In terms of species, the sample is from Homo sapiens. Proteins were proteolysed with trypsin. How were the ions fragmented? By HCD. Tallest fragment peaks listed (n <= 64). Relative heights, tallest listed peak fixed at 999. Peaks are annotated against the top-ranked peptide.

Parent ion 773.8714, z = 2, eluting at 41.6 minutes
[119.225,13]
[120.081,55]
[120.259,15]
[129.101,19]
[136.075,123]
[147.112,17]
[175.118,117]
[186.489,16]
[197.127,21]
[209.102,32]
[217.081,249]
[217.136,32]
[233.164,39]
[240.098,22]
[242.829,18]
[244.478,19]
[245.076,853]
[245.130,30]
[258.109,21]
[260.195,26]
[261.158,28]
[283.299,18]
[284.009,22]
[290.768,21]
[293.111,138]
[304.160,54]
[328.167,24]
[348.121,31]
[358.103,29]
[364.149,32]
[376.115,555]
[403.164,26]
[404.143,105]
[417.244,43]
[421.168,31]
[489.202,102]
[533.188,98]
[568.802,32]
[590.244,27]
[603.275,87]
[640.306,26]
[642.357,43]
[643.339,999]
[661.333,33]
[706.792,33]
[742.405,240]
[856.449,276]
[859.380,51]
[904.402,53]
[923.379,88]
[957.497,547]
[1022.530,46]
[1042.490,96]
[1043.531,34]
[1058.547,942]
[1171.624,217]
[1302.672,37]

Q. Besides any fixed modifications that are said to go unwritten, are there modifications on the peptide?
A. Yes. To be listed: deamidation on Q12.

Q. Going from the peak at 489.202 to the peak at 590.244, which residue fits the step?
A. Here the gap is 101.042, a match for threonine (T) with its residue mass of 101.048.

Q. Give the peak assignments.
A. 175.12 y1; 304.16 y2; 417.24 y3; 643.34 y5; 742.41 y6; 856.45 y7; 957.50 y8; 1058.55 y9; 1171.62 y10; 1302.67 y11; 245.08 b2; 376.12 b3; 489.20 b4; 590.24 b5; 904.40 b8; 358.10 b3-H2O; 217.08 a2; 348.12 a3; 197.13 int. VP; 217.14 int. ML-CO; 245.13 int. ML

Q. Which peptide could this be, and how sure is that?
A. {"DEMLTTNVPEIQ[+0.9840]R": 0.99}

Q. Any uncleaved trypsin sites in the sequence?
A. None present.